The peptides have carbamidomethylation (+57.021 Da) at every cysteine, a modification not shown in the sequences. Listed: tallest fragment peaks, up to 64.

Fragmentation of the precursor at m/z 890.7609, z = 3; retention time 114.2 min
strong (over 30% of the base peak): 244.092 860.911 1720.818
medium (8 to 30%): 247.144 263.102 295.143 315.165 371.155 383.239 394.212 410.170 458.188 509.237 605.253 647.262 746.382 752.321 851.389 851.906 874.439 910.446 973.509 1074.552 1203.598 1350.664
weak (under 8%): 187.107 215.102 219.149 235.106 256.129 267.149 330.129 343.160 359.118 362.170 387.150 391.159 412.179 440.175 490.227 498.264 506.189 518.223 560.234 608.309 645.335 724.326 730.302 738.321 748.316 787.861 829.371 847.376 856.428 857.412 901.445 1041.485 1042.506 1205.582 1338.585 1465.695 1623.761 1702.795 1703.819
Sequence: AGDVDFFVVPGTDFETVQTFDHVK
Reliability: confident, 99%
Lower-ranked matches: none
Monoisotopic mass: 2669.2649 Da
Precursor mass error: -1.5 ppm
Matched intensity: 86%
From protein: AppA (BATR1942_03325, A0ABM5LVI0)
Position in protein: 256-279
Protein's organism: Bacillus atrophaeus
Neutral mass: 2669.261 Da
Identified fragments: y3 (383.24), y4 (498.26), y5 (645.34), y6 (746.38), y7 (874.44), y8 (973.51), y9 (1074.55), y10 (1203.60), y11 (1350.66), y12 (1465.70), y14 (1623.76), y15 (1720.82), y15++ (860.91), y16++ (910.45), b3 (244.09), b4 (343.16), b5 (458.19), b6 (605.25), b7 (752.32), b8 (851.39), b12 (1205.58), y7-H2O (856.43), y7-NH3 (857.41), y15-H2O (1702.80), y15-H2O++ (851.91), y16-H2O++ (901.45), b5-H2O (440.18), a4 (315.17), a7 (724.33), int(DV-CO) (187.11), int(DV) (215.10), int(FV-CO) (219.15), int(DF-CO) (235.11), int(FV) (247.14), int(PGT) (256.13), int(DF) (263.10), int(FF-CO) (267.15), int(FF) (295.14), int(DVD) (330.13), int(VDF) (362.17), int(PGTD) (371.16), int(GDVD) (387.15), int(FFV) (394.21), int(DFF) (410.17), int(VDFF) (509.24), int(PGTDF) (518.22), int(PGTDFE) (647.26)

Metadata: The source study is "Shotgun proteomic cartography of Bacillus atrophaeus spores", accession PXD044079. organism=Bacillus atrophaeus ATCC 9372. The sample: strain: ATCC 9372; material: spores; extract: SDS-PAGE single band, trypsin digest. Digestion of the proteins employed trypsin. Tandem mass spectra were obtained on Q Exactive HF.